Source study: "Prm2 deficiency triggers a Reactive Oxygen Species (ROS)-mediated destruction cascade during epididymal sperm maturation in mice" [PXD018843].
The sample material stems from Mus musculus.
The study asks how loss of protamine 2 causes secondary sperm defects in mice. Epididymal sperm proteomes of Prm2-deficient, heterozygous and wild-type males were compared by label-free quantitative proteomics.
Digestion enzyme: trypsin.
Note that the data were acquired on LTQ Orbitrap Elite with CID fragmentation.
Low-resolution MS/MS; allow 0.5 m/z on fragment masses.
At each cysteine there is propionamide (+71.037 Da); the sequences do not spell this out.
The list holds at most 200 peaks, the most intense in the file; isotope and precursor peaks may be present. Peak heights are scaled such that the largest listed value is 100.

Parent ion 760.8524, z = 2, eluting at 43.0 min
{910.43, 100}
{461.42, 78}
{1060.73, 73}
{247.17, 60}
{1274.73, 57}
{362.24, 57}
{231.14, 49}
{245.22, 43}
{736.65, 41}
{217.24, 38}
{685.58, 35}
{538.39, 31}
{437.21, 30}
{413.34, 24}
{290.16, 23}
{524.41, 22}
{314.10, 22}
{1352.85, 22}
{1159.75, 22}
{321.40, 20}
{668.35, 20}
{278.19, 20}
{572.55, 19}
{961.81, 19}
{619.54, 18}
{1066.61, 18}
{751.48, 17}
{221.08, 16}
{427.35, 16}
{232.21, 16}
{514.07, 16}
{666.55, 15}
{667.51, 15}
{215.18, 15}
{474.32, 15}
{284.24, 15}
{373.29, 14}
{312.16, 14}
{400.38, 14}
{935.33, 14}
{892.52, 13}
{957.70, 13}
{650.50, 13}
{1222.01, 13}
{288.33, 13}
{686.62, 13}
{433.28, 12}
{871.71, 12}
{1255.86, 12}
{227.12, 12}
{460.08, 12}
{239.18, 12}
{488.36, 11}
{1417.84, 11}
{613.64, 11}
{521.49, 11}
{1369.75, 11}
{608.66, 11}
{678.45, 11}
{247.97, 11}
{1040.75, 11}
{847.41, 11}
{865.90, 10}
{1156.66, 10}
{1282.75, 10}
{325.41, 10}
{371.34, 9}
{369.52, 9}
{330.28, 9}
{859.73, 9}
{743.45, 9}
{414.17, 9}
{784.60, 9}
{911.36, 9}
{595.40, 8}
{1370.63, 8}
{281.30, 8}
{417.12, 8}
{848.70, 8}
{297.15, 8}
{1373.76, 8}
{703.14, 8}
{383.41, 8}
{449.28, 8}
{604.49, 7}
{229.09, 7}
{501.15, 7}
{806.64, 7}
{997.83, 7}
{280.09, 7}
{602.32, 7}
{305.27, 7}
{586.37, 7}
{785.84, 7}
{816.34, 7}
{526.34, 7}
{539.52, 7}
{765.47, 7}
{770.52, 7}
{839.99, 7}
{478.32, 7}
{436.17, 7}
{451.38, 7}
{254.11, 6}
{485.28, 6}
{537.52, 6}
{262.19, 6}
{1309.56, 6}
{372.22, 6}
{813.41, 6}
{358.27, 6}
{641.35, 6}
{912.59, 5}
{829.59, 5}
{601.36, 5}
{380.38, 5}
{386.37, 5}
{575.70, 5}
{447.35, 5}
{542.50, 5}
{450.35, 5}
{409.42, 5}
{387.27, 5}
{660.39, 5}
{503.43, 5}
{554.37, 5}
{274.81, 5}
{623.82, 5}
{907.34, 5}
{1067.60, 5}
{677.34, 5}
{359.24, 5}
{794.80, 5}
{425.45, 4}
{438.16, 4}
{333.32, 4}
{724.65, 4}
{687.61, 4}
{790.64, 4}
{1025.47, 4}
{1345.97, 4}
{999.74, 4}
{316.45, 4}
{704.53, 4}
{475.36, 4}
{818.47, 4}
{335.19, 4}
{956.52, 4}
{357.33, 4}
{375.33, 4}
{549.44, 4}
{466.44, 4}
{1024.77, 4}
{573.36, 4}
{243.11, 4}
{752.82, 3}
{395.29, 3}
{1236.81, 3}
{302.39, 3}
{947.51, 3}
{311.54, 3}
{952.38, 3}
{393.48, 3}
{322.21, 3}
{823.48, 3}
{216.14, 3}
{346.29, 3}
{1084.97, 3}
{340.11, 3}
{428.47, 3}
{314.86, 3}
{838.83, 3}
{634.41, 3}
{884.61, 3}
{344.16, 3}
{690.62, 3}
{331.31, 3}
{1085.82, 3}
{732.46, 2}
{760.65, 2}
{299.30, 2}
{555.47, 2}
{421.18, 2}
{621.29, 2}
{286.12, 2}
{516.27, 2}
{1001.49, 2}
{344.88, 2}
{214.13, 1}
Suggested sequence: HSDYM(ox)TPLVVDVE (prob. 98%)
PTMs: oxidation on M5
Formula: C66H101N15O24S
Precursor mass error: +2.5 ppm
Cleavages seen: 7 of 12
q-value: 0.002
Source protein: Ciliary microtubule associated protein 1A (Cimap1a, Q920N1)
Location: 242-254
Protein's organism: Mus musculus
Neutral mass: 1519.690 Da
Residues whose order the peaks leave open: H1-Y4, P7-V9
Peaks accounted for: y2 at 247.17 | a3 at 312.16 | y3 at 362.24 | y4 at 461.42 | b4-H2O at 485.28 | b4 at 503.43 | y5-H2O at 542.50 | b5 at 650.50 | b6 at 751.48 | y7 at 770.52 | y8 at 871.71 | b9 at 1060.73 | b10 at 1159.75 | b11 at 1274.73 | b12 at 1373.76